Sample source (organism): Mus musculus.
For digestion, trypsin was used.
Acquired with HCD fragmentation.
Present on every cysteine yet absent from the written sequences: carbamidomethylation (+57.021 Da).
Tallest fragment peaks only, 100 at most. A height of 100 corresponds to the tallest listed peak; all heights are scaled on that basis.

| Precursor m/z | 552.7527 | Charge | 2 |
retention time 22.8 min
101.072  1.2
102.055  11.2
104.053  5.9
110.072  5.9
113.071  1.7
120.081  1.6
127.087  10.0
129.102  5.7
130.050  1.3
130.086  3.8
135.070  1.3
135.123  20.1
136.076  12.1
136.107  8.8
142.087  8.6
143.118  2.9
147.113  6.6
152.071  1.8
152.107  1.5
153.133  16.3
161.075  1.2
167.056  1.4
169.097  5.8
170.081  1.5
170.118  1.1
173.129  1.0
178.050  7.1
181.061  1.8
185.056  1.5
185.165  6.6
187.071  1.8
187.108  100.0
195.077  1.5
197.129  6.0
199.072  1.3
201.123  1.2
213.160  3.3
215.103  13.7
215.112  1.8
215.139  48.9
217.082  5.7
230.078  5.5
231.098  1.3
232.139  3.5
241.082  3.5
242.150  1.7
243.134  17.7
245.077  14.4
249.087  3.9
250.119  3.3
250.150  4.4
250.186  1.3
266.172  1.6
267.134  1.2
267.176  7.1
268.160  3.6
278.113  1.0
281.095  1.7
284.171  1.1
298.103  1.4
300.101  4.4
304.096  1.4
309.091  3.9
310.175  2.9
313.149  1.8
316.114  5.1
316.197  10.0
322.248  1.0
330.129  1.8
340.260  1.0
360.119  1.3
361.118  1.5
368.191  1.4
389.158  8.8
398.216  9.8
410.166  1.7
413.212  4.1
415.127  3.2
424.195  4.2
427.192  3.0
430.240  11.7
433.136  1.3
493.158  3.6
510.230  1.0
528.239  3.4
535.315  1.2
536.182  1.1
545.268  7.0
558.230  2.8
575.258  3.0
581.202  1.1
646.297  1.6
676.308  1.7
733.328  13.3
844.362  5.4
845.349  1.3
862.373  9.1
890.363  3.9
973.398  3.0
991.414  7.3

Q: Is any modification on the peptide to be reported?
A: Yes, modified as follows: a heavy SILAC label on K9.

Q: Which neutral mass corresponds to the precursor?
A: M = (m/z − 1.00728) × 2 = 1103.491 Da.

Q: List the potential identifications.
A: LEEGMDNYK[+6.0201]
ID confidence: confident, 99%
Next best: none found

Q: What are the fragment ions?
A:
102.055: immonium E
104.053: immonium M
135.123: y1-H2O
136.076: immonium Y
136.107: y1-NH3
153.133: y1
215.139: a2
243.134: b2
298.103: EEG-H2O internal
304.096: GMD internal
316.114: EEG internal
316.197: y2
361.118: MDN internal
413.212: y3-NH3
430.240: y3
433.136: EGMD internal
528.239: y4-NH3
545.268: y4
676.308: y5
733.328: y6
844.362: y7-H2O
845.349: y7-NH3
862.373: y7
973.398: y8-H2O
991.414: y8

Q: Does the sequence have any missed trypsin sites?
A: Count: 0.

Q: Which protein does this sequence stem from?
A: Glutathione S-transferase omega-1 (Gsto1, O09131), residues 153 to 161.

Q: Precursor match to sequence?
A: Calculated m/z 552.7523 implies an error of +0.7 ppm.